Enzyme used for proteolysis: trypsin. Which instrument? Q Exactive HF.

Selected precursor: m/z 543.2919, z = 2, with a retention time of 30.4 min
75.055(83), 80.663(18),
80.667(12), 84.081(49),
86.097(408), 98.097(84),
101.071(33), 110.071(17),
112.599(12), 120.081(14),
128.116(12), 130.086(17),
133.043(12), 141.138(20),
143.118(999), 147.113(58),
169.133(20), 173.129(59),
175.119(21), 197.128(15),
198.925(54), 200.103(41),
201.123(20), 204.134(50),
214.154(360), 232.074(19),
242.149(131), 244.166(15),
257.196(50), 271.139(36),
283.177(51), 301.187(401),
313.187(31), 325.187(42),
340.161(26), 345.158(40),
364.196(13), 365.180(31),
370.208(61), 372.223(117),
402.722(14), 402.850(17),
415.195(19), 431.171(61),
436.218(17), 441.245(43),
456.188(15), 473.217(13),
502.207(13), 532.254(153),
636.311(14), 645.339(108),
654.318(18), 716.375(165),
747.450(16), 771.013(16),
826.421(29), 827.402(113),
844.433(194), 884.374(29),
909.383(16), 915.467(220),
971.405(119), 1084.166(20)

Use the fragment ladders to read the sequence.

The precursor, m/z 543.2919 with charge state 2+, has neutral mass 1084.569 Da.

y series, read from the C-terminus, starting from water plus a proton (19.018):
y1 147.113: +128.095 = K
y2 204.134: +57.021 = G
y3 301.187: +97.053 = P
y4 372.223: +71.036 = A
y5 532.254: +160.031 = C(+57.02)
y6 645.339: +113.085 = L/I
y7 716.375: +71.036 = A
y8 844.433: +128.058 = Q
y9 915.467: +71.034 = A
Whole peptide (MH+) minus the last y ion: 170.11 = L/I with the terminal +57.02

Reading the b ions from the N-terminus, with a proton (1.007) as the start:
b2 242.149: +241.142 = possibly L/I + Q
b3 370.208: +128.059 = Q
b4 441.245: +71.037 = A

The peptide that matches is [Carbamidomethyl]-IAQAIC[Carbamidomethyl]APGK, with a calculated mass of 1084.570 Da. The steps do not tell L from I, so the letters chosen there are not shown by the ladders.

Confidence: strong
Marked peaks: y1 +K = 147.113 | y2 +G = 204.134 | y3 +P = 301.187 | y4 +A = 372.223 | y5 +C[Carbamidomethyl] = 532.254 | y6 +I = 645.339 | y7 +A = 716.375 | y8 +Q = 844.433 | y9 +A = 915.467 | b2 +[Carbamidomethyl]-IA = 242.149 | b3 +Q = 370.208 | b4 +A = 441.245 | y1-NH3 = 130.086 | y3-H2O = 283.177 | y8-NH3 = 827.402 | a1 = 143.118 | a2 = 214.154 | internal-AQ = 200.103 | internal-C[Carbamidomethyl]A = 232.074 | internal-AQA = 271.139 | internal-QAI = 313.187 | internal-AIC[Carbamidomethyl] = 345.158 | internal-QAIC[Carbamidomethyl] = 473.217 | immonium K-NH3 = 84.081 | immonium L/I = 86.097 | immonium Q = 101.071 | immonium C(cam) = 133.043